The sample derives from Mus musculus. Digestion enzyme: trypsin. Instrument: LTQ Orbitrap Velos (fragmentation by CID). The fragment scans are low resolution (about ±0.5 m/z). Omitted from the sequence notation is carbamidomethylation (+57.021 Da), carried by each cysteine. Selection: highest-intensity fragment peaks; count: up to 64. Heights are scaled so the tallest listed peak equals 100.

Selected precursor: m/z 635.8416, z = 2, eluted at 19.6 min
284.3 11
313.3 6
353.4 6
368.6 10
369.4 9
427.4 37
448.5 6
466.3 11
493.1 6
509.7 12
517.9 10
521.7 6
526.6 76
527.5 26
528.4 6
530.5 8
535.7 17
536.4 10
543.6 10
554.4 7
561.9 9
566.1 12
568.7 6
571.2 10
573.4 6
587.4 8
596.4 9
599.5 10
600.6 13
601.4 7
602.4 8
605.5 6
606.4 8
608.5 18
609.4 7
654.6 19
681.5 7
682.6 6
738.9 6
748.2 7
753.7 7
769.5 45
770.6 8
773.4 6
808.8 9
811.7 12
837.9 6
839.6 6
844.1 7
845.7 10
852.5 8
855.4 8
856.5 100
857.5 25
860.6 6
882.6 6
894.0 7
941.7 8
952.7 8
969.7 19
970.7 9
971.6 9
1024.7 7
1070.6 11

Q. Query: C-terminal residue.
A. The residue is arginine (R).

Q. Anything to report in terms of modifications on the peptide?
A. Yes. Mods: a heavy SILAC label on R11.

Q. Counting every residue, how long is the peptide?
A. It contains 11 residues.

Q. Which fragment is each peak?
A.
ion	m/z
y2 +QR[Label:13C(6)15N(4)]	313.3
y3 +N	427.4
y4 +V	526.6
y5 +Q	654.6
y6 +D	769.5
y7 +S	856.5
y8 +L	969.7
y9 +T	1070.6
y7-NH3	839.6
y8-NH3	952.7
b3-H2O	284.3
b6-H2O	599.5
b9-NH3	941.7
y4 iso1	527.5
y6 iso1	770.6
y7 iso1	857.5
y8 iso1	970.7

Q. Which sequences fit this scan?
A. LSTLSDQVNQR[Label:13C(6)15N(4)] - 99%

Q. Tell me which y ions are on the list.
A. y2, y3, y4, y5, y6, y7, y8 and y9.

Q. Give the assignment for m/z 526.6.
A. You are looking at y4 at m/z 526.6, which corresponds to the last 4 residues (VNQR), charge 1+.